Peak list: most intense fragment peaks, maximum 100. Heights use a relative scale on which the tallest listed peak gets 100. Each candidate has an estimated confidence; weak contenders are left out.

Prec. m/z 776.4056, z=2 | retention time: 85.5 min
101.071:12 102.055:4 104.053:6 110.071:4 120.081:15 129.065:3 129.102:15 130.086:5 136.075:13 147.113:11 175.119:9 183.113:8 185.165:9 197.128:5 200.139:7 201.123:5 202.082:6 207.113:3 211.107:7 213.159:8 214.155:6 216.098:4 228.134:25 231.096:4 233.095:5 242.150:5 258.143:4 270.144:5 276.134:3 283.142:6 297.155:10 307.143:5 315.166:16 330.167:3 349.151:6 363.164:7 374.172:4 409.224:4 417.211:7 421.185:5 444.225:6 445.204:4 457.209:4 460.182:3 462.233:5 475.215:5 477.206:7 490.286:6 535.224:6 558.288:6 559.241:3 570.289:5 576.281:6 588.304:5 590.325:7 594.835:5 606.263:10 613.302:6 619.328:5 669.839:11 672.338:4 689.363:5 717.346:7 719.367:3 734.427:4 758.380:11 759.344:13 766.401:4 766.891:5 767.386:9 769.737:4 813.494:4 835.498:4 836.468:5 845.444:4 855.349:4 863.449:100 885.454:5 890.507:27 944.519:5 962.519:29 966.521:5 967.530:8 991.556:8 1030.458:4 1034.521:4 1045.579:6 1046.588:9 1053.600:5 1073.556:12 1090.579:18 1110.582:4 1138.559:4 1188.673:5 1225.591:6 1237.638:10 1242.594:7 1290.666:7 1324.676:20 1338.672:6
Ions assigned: 863.449 y7 | 962.519 y8 | 228.134 b2 | 1324.676 y11 | 1090.579 y9 | 315.166 b3 | 129.102 y1-H2O | 120.081 immonium F | 1073.556 y9-NH3 | 101.071 immonium Q | 147.113 y1 | 297.155 b3-H2O | 1237.638 y10 | 211.107 b2-NH3 | 363.164 SFQ internal | 200.139 a2 | 717.346 PFETIE internal | 477.206 NSFQ internal | 202.082 NS internal | 444.225 b4-H2O | 490.286 y4 | 349.151 NSF internal | 197.128 VP internal | 689.363 b6 | 475.215 PFET internal | 462.233 b4 | 619.328 y5 | 588.304 PFETI internal | 130.086 y1-NH3 | 374.172 PFE internal | 231.096 ET internal | 672.338 b6-NH3 | 845.444 y7-H2O | 445.204 b4-NH3 | 102.055 immonium E | 766.401 y6 | 258.143 y2-H2O | 276.134 FQ internal
What it could be:
* INSFQVPFETIEK [very strong, 99%]
Modified residues: none; Molecular formula: C72H110N16O22; Mass error: -0.9 ppm; Share of listed intensity explained: 52%; Measured neutral mass: 1550.797 Da; Order not fixed by the main ion series: I1-N2, T10-E12

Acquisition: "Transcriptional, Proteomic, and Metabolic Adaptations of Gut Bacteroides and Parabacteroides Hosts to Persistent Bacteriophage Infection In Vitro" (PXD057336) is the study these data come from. The protease here was trypsin. MS instrument: Orbitrap Exploris 480 | fragmentation: HCD.